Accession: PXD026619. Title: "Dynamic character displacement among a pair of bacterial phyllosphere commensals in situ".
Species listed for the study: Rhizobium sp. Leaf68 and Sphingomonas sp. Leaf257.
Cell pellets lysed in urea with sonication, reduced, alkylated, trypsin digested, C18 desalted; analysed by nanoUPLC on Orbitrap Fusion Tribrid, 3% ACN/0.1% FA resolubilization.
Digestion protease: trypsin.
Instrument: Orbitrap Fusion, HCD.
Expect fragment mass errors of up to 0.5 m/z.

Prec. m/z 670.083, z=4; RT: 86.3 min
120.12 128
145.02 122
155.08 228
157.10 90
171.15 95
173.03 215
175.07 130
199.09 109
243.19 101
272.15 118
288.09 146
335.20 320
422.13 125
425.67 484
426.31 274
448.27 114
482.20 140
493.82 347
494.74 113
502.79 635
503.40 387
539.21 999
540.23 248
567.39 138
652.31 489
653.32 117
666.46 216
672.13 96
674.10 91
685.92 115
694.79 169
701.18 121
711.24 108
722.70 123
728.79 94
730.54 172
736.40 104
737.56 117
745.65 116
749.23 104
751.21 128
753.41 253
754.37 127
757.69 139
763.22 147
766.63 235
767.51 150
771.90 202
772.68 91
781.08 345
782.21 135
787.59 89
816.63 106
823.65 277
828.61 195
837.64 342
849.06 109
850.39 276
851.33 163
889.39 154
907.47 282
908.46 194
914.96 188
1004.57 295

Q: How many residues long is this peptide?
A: It has 25 residues.

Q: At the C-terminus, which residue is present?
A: That is arginine (R).

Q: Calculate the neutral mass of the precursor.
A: Subtract 1.00728 from the m/z and multiply the result by 4: 2676.303 Da.

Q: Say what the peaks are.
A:
imm. F	120.12
b2-H2O	155.08
y1-H2O	157.10
b2	173.03
y1	175.07
b3	288.09
y2	335.20
y7²⁺	425.67
y3	482.20
y9²⁺	502.79
y4	539.21
y4 M+1	540.23
y5	652.31
y5 M+1	653.32
b13²⁺	694.79
y6-NH3 or b14-H2O²⁺	736.40
y14²⁺	737.56
b14²⁺	745.65
y6	753.41
y6 M+1	754.37
b15-H2O²⁺	771.90
b15²⁺	781.08
b16-H2O²⁺	828.61
b16²⁺	837.64
y7	850.39
y7 M+1	851.33
y8-H2O	889.39
y8	907.47
y8 M+1	908.46
y9	1004.57

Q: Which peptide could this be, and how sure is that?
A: {"ATDADADRMKEALTALPGPTLGFC(cam)R": "99%"}